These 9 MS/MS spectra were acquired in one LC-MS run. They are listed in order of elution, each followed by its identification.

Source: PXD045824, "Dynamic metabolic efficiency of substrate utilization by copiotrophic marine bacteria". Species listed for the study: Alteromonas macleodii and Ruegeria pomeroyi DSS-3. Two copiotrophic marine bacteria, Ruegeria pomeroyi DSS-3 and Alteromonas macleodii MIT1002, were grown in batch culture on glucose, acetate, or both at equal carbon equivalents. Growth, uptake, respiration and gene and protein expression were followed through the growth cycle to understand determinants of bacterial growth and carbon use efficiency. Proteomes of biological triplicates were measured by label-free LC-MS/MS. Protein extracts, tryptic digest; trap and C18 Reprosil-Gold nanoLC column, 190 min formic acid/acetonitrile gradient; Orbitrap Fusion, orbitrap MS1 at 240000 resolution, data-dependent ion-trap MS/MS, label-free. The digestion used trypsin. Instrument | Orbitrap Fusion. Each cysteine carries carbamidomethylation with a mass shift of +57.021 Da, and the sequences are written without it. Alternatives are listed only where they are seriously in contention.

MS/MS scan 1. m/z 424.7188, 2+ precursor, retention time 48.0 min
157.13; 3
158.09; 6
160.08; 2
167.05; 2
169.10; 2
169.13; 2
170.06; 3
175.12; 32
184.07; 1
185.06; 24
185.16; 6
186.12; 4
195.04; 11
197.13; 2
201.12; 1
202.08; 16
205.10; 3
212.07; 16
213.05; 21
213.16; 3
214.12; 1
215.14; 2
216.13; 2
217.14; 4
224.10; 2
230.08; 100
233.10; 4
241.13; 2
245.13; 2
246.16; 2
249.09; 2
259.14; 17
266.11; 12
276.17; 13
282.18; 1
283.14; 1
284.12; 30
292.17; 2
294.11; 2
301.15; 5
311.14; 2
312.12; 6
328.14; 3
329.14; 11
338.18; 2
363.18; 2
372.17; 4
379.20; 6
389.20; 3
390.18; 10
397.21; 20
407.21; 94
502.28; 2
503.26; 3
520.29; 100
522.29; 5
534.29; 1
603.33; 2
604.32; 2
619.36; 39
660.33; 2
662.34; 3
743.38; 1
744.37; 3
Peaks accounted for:
m/z 175.12: y1 +R
m/z 276.17: y2 +T
m/z 407.21: y3 +M
m/z 520.29: y4 +I
m/z 619.36: y5 +V
m/z 230.08: b2 +DN
m/z 329.14: b3 +V
m/z 158.09: y1-NH3
m/z 259.14: y2-NH3
m/z 389.20: y3-H2O
m/z 390.18: y3-NH3
m/z 502.28: y4-H2O
m/z 503.26: y4-NH3
m/z 212.07: b2-H2O
m/z 213.05: b2-NH3
m/z 311.14: b3-H2O
m/z 312.12: b3-NH3
m/z 202.08: a2
m/z 301.15: a3
m/z 185.16: int. VI-CO
m/z 186.12: int. NV-CO
m/z 205.10: int. MT-CO
m/z 213.16: int. VI
m/z 214.12: int. NV
m/z 217.14: int. IM-CO
m/z 233.10: int. MT
m/z 245.13: int. IM
Suggested sequence: DNVIMTR (confidence 99%)

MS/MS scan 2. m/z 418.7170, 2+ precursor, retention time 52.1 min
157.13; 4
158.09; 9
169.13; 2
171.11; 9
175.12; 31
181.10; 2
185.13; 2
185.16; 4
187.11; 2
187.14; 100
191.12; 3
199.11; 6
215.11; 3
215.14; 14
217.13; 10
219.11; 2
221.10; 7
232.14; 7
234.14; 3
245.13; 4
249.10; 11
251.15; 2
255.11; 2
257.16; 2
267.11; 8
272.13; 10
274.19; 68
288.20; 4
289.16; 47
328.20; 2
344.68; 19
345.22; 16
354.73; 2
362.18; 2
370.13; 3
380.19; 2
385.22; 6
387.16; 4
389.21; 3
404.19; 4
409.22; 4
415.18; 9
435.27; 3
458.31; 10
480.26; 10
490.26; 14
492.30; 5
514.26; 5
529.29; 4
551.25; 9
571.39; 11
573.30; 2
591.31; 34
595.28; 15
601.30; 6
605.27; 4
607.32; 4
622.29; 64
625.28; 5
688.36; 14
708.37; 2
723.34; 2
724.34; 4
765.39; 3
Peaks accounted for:
m/z 175.12: y1 +R
m/z 289.16: y2 +N
m/z 404.19: y3 +D
m/z 551.25: y4 +F
m/z 622.29: y5 +A
m/z 215.14: b2 +TI
m/z 158.09: y1-NH3
m/z 272.13: y2-NH3
m/z 387.16: y3-NH3
m/z 605.27: y5-NH3
m/z 187.14: a2
m/z 157.13: int. IA-CO
m/z 185.13: int. IA
m/z 191.12: int. AF-CO
m/z 219.11: int. AF
Suggested sequence: TIAFDNR (confidence 99%)
Apparently also in the isolation window: EHILLGR (2+, m/z 419.25): y2 232.14, b2 267.11, y3 345.22, b3 380.19, y4 458.31, y5 571.39

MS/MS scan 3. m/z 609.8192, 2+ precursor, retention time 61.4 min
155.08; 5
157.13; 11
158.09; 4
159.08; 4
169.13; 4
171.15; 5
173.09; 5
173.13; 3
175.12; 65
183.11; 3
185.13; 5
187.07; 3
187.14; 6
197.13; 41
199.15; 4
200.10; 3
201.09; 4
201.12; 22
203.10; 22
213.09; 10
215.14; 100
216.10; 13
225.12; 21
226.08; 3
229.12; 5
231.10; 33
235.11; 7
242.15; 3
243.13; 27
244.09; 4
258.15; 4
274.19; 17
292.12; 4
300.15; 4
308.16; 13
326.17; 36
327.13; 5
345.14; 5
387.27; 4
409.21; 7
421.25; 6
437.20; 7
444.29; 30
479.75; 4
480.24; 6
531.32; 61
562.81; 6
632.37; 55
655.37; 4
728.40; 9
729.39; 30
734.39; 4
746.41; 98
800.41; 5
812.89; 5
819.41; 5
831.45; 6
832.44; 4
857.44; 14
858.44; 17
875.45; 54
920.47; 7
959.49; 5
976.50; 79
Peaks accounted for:
m/z 175.12: y1 +R
m/z 274.19: y2 +V
m/z 387.27: y3 +L
m/z 444.29: y4 +G
m/z 531.32: y5 +S
m/z 632.37: y6 +T
m/z 746.41: y7 +N
m/z 875.45: y8 +E
m/z 976.50: y9 +T
m/z 243.13: b2 +EL
m/z 158.09: y1-NH3
m/z 728.40: y7-H2O
m/z 729.39: y7-NH3
m/z 857.44: y8-H2O
m/z 479.75: y9-H2O^2
m/z 480.24: y9-NH3^2
m/z 225.12: b2-H2O
m/z 326.17: b3-H2O
m/z 215.14: a2
m/z 203.10: int. TE-CO
m/z 213.09: int. TE-H2O
m/z 216.10: int. NT
m/z 226.08: int. EN-H2O
m/z 231.10: int. TE
m/z 244.09: int. EN
m/z 258.15: int. SGL
m/z 327.13: int. TEN-H2O
m/z 345.14: int. TEN
Suggested sequence: ELTENTSGLVR (confidence 99%)

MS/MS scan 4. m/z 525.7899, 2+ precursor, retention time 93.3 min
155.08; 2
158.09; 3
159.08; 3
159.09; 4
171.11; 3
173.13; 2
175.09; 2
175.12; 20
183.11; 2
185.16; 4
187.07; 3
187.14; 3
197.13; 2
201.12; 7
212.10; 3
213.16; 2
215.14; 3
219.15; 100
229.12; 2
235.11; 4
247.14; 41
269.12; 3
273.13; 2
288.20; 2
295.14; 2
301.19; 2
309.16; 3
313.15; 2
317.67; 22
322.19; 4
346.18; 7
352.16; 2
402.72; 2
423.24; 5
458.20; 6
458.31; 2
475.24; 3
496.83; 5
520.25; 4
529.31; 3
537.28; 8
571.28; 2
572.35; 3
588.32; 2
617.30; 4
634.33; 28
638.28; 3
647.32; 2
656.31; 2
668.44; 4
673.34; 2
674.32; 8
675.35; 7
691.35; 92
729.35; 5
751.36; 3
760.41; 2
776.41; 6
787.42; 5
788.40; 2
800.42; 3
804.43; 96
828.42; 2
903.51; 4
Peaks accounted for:
m/z 175.12: y1 +R
m/z 322.19: y2 +F
m/z 423.24: y3 +T
m/z 537.28: y4 +N
m/z 634.33: y5 +P
m/z 317.67: y5^2
m/z 691.35: y6 +G
m/z 346.18: y6^2
m/z 804.43: y7 +I
m/z 402.72: y7^2
m/z 903.51: y8 +V
m/z 247.14: b2 +FV
m/z 158.09: y1-NH3
m/z 520.25: y4-NH3
m/z 617.30: y5-NH3
m/z 309.16: y5-NH3^2
m/z 673.34: y6-H2O
m/z 674.32: y6-NH3
m/z 787.42: y7-NH3
m/z 219.15: a2
m/z 155.08: int. GP
m/z 171.11: int. IG
m/z 185.16: int. VI-CO
m/z 212.10: int. PN
m/z 213.16: int. VI
m/z 269.12: int. GPN
m/z 295.14: int. PNT-H2O
m/z 313.15: int. PNT
Suggested sequence: FVIGPNTFR (confidence 99%)

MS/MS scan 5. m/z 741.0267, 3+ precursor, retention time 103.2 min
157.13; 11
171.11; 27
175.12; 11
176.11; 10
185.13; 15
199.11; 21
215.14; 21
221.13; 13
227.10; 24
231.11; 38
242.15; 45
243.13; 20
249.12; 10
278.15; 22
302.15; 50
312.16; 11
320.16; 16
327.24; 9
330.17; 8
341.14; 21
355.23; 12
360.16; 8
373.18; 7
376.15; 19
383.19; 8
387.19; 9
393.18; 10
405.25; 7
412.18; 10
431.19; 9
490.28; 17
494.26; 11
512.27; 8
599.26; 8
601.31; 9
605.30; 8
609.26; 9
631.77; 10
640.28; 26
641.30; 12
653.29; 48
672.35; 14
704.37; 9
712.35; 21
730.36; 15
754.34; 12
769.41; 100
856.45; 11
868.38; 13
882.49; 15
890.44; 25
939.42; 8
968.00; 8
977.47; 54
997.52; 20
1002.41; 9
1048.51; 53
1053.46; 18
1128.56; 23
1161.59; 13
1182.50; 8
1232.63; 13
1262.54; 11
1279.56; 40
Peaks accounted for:
m/z 278.15: y2 +MK
m/z 393.18: y3 +D
m/z 653.29: y5 +PY
m/z 754.34: y6 +T
m/z 868.38: y7 +N
m/z 939.42: y8 +A
m/z 1053.46: y9 +N
m/z 1182.50: y10 +E
m/z 1279.56: y11 +P
m/z 640.28: y11^2
m/z 243.13: b2 +IE
m/z 730.36: b7
m/z 376.15: y3-NH3
m/z 1262.54: y11-NH3
m/z 631.77: y11-NH3^2
m/z 383.19: b4-H2O
m/z 712.35: b7-H2O
m/z 215.14: a2
m/z 312.16: int. LDT-H2O
m/z 330.17: int. LDT
m/z 341.14: int. PEN
m/z 387.19: int. ASLD
m/z 412.18: int. PENA
Suggested sequence: IEASLDTLVPENANTPYDMK (confidence 98%)
Apparently also in the isolation window: AVALMDLPPGLEEK (2+, m/z 741.90): b2 171.11, b3 242.15, b4 355.23, y6 672.35, y7 769.41, y8 882.49, y9 997.52, y10 1128.56

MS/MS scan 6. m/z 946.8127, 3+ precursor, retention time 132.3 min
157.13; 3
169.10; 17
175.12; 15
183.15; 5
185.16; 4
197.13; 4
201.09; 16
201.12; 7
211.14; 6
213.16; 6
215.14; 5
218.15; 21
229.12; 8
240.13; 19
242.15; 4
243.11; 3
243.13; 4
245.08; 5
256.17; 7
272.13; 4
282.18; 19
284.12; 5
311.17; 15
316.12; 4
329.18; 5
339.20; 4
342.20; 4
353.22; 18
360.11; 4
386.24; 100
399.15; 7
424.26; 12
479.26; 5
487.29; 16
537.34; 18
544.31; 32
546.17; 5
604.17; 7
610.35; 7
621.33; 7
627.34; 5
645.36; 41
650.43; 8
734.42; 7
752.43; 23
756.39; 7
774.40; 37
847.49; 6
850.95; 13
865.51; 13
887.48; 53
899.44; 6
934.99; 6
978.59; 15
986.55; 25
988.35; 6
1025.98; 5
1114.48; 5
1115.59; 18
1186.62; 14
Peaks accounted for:
m/z 218.15: y2 +AK
m/z 386.24: y4 +PA
m/z 487.29: y5 +T
m/z 544.31: y6 +G
m/z 645.36: y7 +T
m/z 774.40: y8 +E
m/z 887.48: y9 +L
m/z 986.55: y10 +V
m/z 1115.59: y11 +E
m/z 1186.62: y12 +A
m/z 201.12: b2 +LS
m/z 329.18: b3 +Q
m/z 610.35: b6 +PLA
m/z 752.43: b8 +AA
m/z 865.51: b9 +L
m/z 978.59: b10 +I
m/z 627.34: y7-H2O
m/z 756.39: y8-H2O
m/z 311.17: b3-H2O
m/z 734.42: b8-H2O
m/z 847.49: b9-H2O
m/z 169.10: int. PA
m/z 183.15: int. PL-CO
m/z 185.16: int. VL-CO
m/z 201.09: int. EA
m/z 211.14: int. PL
m/z 213.16: int. VL
m/z 215.14: int. IE-CO
m/z 229.12: int. EV
m/z 240.13: int. PAA
m/z 243.13: int. IE
m/z 245.08: int. ED
m/z 256.17: int. LAA
m/z 272.13: int. EAA
m/z 282.18: int. PLA
m/z 316.12: int. DEA
m/z 339.20: int. QPL
m/z 342.20: int. EVL
m/z 353.22: int. PLAA
m/z 360.11: int. EDD
m/z 424.26: int. PLAAA
m/z 537.34: int. PLAAAL
Suggested sequence: LSQPLAAALIEDDDEAAEVLETGTPAAK (confidence 99%)

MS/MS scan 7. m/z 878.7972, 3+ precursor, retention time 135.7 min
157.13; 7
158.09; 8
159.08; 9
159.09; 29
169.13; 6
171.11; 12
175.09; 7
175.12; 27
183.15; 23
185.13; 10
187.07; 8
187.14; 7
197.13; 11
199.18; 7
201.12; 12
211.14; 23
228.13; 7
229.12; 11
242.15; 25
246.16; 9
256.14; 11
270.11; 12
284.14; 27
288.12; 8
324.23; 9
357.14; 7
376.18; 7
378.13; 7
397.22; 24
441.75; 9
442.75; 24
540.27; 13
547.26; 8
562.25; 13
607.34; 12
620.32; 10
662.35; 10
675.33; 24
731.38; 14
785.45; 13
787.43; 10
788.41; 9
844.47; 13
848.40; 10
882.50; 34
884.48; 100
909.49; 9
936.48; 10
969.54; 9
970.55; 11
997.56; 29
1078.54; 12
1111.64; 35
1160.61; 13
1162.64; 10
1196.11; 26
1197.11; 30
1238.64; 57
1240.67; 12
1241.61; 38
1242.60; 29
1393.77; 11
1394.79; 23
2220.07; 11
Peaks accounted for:
m/z 175.12: y1 +R
m/z 787.43: y7
m/z 884.48: y8 +P
m/z 442.75: y8^2
m/z 997.56: y9 +L
m/z 1393.77: y12 +PWI
m/z 662.35: b7
m/z 1078.54: b11
m/z 1241.61: b12 +Y
m/z 158.09: y1-NH3
m/z 1240.67: y23-NH3^2
m/z 324.23: int. ILP
m/z 397.22: int. PWI
m/z 159.09: imm(W)
Suggested sequence: HAAPALTDLMGYPWILPPAETTLR (confidence 90%)
Apparently also in the isolation window: IDFDLALPDAPILPGDSPPLSIEAR (3+, m/z 878.13): b2 229.12, y2 246.16, b3 376.18, b6 675.33, y7 785.45, b7 788.41, y8 882.50, y9 969.54, y12 1238.64

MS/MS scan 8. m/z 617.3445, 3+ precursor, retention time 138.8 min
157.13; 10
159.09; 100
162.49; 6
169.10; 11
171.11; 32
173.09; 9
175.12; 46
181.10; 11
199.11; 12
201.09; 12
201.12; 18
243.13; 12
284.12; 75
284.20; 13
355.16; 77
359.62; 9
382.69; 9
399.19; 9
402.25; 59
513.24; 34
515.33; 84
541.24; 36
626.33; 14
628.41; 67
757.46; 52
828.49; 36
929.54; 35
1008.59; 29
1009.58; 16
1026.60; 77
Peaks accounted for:
m/z 402.25: y3 +NRL
m/z 515.33: y4 +L
m/z 628.41: y5 +L
m/z 757.46: y6 +E
m/z 828.49: y7 +A
m/z 929.54: y8 +T
m/z 1026.60: y9 +P
m/z 171.11: b2 +LG
m/z 284.20: b3 +L
m/z 1008.59: y9-H2O
m/z 169.10: int. PA
m/z 173.09: int. TA
m/z 181.10: int. PT-H2O
m/z 199.11: int. PT
m/z 201.09: int. AE
m/z 243.13: int. EL
m/z 284.12: int. PAD
m/z 355.16: int. PADA
m/z 399.19: int. PTAE
m/z 541.24: int. PADAW
m/z 159.09: imm(W)
Suggested sequence: LGLPADAWPTAELLNRL (confidence 99%)

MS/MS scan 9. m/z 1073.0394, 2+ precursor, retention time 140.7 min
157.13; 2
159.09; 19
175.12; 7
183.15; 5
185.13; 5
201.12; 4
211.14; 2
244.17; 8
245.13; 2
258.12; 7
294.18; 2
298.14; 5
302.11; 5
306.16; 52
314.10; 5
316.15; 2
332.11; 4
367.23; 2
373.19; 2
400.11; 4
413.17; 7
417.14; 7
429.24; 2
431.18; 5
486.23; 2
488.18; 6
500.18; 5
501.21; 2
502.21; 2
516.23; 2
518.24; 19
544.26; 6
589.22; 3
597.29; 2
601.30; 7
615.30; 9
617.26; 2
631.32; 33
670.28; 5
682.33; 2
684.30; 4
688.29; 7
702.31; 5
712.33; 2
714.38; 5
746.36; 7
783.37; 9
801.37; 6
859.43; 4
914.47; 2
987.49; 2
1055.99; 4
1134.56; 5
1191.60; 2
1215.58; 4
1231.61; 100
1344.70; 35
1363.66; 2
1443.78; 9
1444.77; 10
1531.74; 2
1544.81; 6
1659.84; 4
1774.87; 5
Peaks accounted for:
m/z 175.12: y1 +R
m/z 306.16: y2 +M
m/z 518.24: y4 +PD
m/z 631.32: y5 +L
m/z 746.36: y6 +D
m/z 859.43: y7 +L
m/z 987.49: y8 +Q
m/z 1134.56: y9 +F
m/z 1231.61: y10 +P
m/z 1344.70: y11 +L
m/z 1443.78: y12 +V
m/z 1544.81: y13 +T
m/z 1659.84: y14 +D
m/z 1774.87: y15 +D
m/z 185.13: b2 +IA
m/z 486.23: b4 +WD
m/z 702.31: b6 +DT
m/z 801.37: b7 +V
m/z 914.47: b8 +L
m/z 501.21: y4-NH3
m/z 684.30: b6-H2O
m/z 783.37: b7-H2O
m/z 157.13: a2
m/z 183.15: int. LP-CO
m/z 201.12: int. TV
m/z 211.14: int. LP
m/z 245.13: int. PF
m/z 258.12: int. AW
m/z 298.14: int. DTV-H2O
m/z 302.11: int. WD
m/z 314.10: int. DDT-H2O
m/z 316.15: int. DTV
m/z 332.11: int. DDT
m/z 373.19: int. PFQ
m/z 417.14: int. WDD
m/z 429.24: int. DTVL
m/z 431.18: int. DDTV
m/z 488.18: int. AWDD
m/z 601.30: int. PFQLD
m/z 714.38: int. PFQLDL
m/z 159.09: imm(W)
m/z 1444.77: y12 isotope
Suggested sequence: IAWDDTVLPFQLDLPDMR (confidence 99%)